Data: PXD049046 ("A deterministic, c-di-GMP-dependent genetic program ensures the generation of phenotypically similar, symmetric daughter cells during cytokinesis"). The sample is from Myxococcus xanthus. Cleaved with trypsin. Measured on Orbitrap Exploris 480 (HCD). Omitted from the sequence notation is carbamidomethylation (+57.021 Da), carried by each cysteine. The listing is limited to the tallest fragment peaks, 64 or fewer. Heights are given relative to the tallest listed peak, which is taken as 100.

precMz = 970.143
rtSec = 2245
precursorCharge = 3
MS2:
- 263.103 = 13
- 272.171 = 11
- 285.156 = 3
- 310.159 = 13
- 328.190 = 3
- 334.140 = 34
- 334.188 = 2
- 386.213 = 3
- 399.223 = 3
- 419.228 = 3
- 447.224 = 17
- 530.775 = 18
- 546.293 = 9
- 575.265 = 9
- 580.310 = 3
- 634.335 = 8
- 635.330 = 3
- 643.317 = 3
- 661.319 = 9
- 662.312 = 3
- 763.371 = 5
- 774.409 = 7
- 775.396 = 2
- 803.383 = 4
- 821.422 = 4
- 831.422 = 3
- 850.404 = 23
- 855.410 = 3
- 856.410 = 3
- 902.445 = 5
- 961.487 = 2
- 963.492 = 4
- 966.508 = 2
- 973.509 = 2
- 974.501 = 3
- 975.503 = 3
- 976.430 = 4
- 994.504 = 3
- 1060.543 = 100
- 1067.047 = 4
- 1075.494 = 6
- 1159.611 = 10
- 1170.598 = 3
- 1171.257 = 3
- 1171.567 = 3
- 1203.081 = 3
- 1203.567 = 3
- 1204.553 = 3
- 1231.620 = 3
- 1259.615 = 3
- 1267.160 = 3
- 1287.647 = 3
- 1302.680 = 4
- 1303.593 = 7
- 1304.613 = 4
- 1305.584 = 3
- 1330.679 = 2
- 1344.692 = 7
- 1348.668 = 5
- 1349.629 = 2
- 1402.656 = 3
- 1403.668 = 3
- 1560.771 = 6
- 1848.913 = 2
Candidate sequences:
1. DFAIVDIGYK[+226.0776]SEGQVPISEFTNPR | 0.90
Mods: biotinylation on K10
Molecular formula: C131H198N32O41S
Calculated mass: 2907.4113 Da
Matched intensity: 73%
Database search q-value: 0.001
Protein: Small ribosomal subunit protein bS1 (BHS09_18710, A0A4Y6CGN8)
Position in protein: 51-74
Observed mass: 2907.407 Da
Order not shown by the fragments: D1-F2, S11-E12, G13-Q14, F20-T21, P23-R24
Assignments: 272.171 = y2 | 386.213 = y3 | 634.335 = y5 | 763.371 = y6 | 850.404 = y7 | 963.492 = y8 | 1060.543 = y9 | 530.775 = y9^2+ | 1159.611 = y10 | 580.310 = y10^2+ | 1344.692 = y12 | 1560.771 = y14 | 1231.620 = y20^2+ | 263.103 = b2 | 334.140 = b3 | 447.224 = b4 | 546.293 = b5 | 661.319 = b6 | 774.409 = b7 | 831.422 = b8 | 994.504 = b9 | 1348.668 = b10 | 635.330 = y11-H2O^2+ | 643.317 = b6-H2O | 1203.081 = b20-NH3^2+ | 419.228 = a4 | 285.156 = GQV internal | 399.223 = AIVD internal | 575.265 = GYK[+226.0776] internal